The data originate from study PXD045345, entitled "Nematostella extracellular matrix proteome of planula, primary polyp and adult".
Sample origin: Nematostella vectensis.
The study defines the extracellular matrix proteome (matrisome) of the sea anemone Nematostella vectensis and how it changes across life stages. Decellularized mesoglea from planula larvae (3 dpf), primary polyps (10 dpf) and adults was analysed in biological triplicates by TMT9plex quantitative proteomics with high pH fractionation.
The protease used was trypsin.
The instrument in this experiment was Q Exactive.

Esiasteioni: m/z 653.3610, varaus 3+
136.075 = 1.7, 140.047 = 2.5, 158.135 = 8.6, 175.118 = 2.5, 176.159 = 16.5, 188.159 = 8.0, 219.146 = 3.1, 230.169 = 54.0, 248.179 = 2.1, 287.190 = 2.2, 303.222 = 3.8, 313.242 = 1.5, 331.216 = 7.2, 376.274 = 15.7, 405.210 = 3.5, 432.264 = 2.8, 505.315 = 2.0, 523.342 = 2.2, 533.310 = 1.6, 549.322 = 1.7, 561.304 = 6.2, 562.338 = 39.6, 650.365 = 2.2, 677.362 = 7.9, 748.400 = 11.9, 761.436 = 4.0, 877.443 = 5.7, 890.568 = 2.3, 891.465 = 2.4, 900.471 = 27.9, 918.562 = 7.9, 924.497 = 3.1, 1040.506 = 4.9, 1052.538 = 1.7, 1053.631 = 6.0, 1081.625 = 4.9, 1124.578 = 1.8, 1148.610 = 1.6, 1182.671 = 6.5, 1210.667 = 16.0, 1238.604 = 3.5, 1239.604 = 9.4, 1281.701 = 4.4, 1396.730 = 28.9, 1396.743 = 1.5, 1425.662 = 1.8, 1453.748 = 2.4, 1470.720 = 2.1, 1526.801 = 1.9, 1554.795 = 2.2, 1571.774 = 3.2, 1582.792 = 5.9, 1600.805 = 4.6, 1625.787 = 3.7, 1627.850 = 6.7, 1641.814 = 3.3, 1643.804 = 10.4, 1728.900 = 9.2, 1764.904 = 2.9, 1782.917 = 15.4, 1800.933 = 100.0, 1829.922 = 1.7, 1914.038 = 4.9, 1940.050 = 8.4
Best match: [TMT6plex]-TTEK[TMT6plex]YEADGEK[TMT6plex]
Est. probability: 99%
Monoisotopic mass: 1957.0613 Da | Precursor error: -0.1 ppm | Explained intensity: 48% | Backbone bonds with an ion: 10 of 10 | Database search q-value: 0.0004 | Protein: Uncharacterized protein (NEMVEDRAFT_v1g236748, A7RYG0) | Residues: 728-738 | Protein's organism: Nematostella vectensis
Annotated peaks: 376.274 is y1 | 505.315 is y2 | 562.338 is y3 | 677.362 is y4 | 748.400 is y5 | 877.443 is y6 | 1040.506 is y7 | 1526.801 is y9 | 1627.850 is y10 | 331.216 is b1 | 432.264 is b2 | 561.304 is b3 | 918.562 is b4 | 1081.625 is b5 | 1210.667 is b6 | 1281.701 is b7 | 1396.730 is b8 | 1453.748 is b9 | 1582.792 is b10 | 303.222 is a1 | 533.310 is a3 | 890.568 is a4 | 1053.631 is a5 | 1182.671 is a6 | 1554.795 is a10 | 650.365 is int. EK[TMT6plex]Y | 136.075 is immonium Y | 230.169 is whole tag